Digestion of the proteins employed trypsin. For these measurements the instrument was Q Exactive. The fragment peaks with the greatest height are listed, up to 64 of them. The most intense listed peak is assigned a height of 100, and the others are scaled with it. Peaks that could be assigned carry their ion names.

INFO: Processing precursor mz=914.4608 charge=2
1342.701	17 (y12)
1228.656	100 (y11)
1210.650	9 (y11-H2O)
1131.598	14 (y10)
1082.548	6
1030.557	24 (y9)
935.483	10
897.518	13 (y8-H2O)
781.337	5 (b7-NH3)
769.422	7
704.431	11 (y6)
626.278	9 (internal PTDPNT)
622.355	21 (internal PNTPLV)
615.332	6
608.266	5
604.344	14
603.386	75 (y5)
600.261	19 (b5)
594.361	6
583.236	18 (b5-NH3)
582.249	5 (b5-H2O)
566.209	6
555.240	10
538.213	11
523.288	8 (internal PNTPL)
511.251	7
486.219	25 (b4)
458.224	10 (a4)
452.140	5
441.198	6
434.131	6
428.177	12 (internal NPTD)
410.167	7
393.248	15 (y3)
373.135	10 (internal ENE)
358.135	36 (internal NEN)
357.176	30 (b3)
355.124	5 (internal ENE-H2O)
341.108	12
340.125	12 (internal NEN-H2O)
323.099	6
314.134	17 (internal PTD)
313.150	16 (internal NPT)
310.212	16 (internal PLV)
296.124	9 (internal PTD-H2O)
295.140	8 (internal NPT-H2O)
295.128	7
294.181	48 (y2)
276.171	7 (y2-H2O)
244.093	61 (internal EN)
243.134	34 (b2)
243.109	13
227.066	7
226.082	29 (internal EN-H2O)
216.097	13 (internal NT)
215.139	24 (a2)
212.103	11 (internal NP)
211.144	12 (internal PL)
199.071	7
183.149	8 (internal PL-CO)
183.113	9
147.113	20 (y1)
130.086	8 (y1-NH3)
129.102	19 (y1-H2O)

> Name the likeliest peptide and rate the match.
LENENPTDPNTPLVFK
Posterior probability: 99%
Also possible: nothing close

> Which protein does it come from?
Presequence protease, mitochondrial (pitrm1, A0A8C4IBN6), residues 182 to 197.

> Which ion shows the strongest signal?
The peak at m/z 1228.656 is the ion y11, which here means the last 11 residues (PTDPNTPLVFK), charge 1+.

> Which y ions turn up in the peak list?
y1, y2, y3, y5, y6, y9, y10, y11 and y12.

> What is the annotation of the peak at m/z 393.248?
The ion y3 gives the peak at m/z 393.248; it corresponds to the last 3 residues (VFK), charge 1+.